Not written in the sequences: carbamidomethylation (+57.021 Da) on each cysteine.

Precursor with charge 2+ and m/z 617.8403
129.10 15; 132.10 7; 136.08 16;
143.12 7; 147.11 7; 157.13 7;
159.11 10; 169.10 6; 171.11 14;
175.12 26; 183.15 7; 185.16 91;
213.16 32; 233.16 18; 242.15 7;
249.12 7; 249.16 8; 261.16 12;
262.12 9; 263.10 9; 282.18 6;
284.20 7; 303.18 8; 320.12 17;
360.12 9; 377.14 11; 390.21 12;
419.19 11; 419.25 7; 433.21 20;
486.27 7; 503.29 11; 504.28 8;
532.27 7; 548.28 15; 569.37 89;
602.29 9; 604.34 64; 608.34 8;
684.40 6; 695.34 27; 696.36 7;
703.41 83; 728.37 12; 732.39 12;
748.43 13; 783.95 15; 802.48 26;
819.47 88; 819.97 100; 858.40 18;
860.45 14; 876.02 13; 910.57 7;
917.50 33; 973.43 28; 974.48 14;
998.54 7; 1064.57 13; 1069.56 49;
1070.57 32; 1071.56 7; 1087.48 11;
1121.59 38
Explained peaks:
y7 703.41
y6 604.34
y11 1121.59
y9 917.50
y8 802.48
y1 175.12
b4 433.21
GFD internal 320.12
b2 171.11
y10 1064.57
b7 732.39
y4 390.21
y5 503.29
y3 303.18
a2 143.12
y5-NH3 486.27
b5 532.27
Matches:
1. IGFDVVTLSGAR - very strong
Molecular formula: C55H91N15O17; Theoretical neutral mass: 1233.6717 Da; Error: -4.6 ppm; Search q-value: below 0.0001; Source protein: Nucleoside-triphosphatase C1orf57 (Ntpcr, G3GWZ6); Species: Cricetulus griseus; Observed mass: 1233.666 Da; Residues whose order the peaks leave open: G10-A11
Likely also present: FNDYFEFPR (2+), giving b2 262.12, b3 377.14, y4 548.28, y5 695.34, y7 973.43, y8 1087.48

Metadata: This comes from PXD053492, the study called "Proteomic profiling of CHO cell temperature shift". The sample was obtained from Cricetulus griseus. Recorded for this sample: strain: CHO-K1 (monoclonal antibody producing); material: cells; medium: SFM-II; treatment: temperature shift to 31 °C. The peptides come from proteins digested with trypsin. Fragmentation: HCD; instrument: Orbitrap Eclipse.